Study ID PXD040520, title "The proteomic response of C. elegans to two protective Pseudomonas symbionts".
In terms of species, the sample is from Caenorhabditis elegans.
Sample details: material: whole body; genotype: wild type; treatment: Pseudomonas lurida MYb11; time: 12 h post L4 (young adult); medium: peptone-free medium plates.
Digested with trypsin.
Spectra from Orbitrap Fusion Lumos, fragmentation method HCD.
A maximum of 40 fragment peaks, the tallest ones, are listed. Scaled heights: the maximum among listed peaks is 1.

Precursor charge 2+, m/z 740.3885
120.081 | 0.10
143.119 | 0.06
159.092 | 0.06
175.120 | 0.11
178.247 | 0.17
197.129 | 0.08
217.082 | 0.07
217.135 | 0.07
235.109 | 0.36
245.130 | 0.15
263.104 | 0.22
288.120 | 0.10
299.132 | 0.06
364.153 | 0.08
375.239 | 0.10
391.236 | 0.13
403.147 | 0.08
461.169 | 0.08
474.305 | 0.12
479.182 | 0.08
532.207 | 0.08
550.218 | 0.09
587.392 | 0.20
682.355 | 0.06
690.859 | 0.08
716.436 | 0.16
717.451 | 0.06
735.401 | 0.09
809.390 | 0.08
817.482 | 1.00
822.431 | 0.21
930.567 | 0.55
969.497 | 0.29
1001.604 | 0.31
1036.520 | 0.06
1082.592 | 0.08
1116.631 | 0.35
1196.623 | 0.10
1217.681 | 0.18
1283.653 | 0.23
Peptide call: DFTDAITEIVTVR, firm
Mods: none
Elemental formula: C65H106N16O23
Precursor mass error: +0.5 ppm
Share of listed intensity explained: 66%
Cleavages seen: 10 of 12
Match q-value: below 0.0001
From protein: FERM domain-containing protein (tln-1, G5EGK1)
Location: 1164-1176
Taxon: Caenorhabditis elegans
Observed mass: 1478.762 Da
Assigned peaks:
120.081 | 0.10 immonium F
143.119 | 0.06 ?
159.092 | 0.06 ?
175.120 | 0.11 y1
178.247 | 0.17 ?
197.129 | 0.08 ?
217.082 | 0.07 TD internal
217.135 | 0.07 ?
235.109 | 0.36 a2
245.130 | 0.15 ?
263.104 | 0.22 b2
288.120 | 0.10 TDA internal
299.132 | 0.06 ?
364.153 | 0.08 b3
375.239 | 0.10 y3
391.236 | 0.13 ?
403.147 | 0.08 ?
461.169 | 0.08 b4-H2O
474.305 | 0.12 y4
479.182 | 0.08 b4
532.207 | 0.08 b5-H2O
550.218 | 0.09 b5
587.392 | 0.20 y5
682.355 | 0.06 ?
690.859 | 0.08 ?
716.436 | 0.16 y6
717.451 | 0.06 ?
735.401 | 0.09 ?
809.390 | 0.08 ?
817.482 | 1.00 y7
822.431 | 0.21 ?
930.567 | 0.55 y8
969.497 | 0.29 ?
1001.604 | 0.31 y9
1036.520 | 0.06 ?
1082.592 | 0.08 ?
1116.631 | 0.35 y10
1196.623 | 0.10 ?
1217.681 | 0.18 y11
1283.653 | 0.23 ?